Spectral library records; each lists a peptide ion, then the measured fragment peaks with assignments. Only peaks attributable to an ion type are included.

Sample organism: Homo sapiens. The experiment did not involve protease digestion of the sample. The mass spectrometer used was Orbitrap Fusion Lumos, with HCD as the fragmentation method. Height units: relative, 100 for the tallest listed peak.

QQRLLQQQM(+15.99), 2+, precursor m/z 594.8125
166.053 88 y1
240.098 24 b2-NH3
257.125 17 b2
276.101 28 y2-H2O
277.085 59 y2-NH3
294.112 34 y2
404.160 23 y3-H2O
405.142 21 y3-NH3
413.226 16 b3
422.169 16 y3
439.255 15 b7-H2O 2+
503.284 23 b8-H2O 2+
503.779 15 b8-NH3 2+
509.280 14 b4-NH3
526.308 17 b4
532.219 14 y4-H2O
550.230 13 y4
585.807 57 precursor-H2O 2+
611.401 17 a5
622.367 53 b5-NH3
639.394 60 b5
739.458 13 a6
750.426 63 b6-NH3
767.452 100 b6
867.515 32 a7
878.488 31 b7-NH3
895.512 67 b7
932.498 14 y7
995.575 20 a8
1006.547 24 b8-NH3
1023.569 49 b8
ID confidence: 99%

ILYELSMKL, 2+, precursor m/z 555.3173
132.102 11 y1
136.076 48 imm. Y
199.180 100 a2
227.175 36 b2
260.196 22 y2
391.237 7 y3
406.197 12 int LYE
478.269 10 y4
493.227 7 int YELS
591.354 21 y5
720.396 21 y6
883.459 98 y7
978.531 11 b8
996.546 31 y8
ID confidence: 99%

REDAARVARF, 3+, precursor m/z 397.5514
112.087 17 imm. R-NH3
120.081 53 imm. F
166.086 12 y1
286.151 14 b2
350.180 19 b6 2+
384.152 10 b3-NH3
391.876 36 precursor-NH3 3+
393.224 27 y3
395.738 82 y7 2+
401.178 100 b3
435.231 21 b8 2+
453.250 15 y8 2+
472.214 41 b4
492.295 30 y4
517.773 27 y9 2+
543.251 17 b5
631.370 20 y5-NH3
682.328 15 b6-NH3
ID confidence: 99%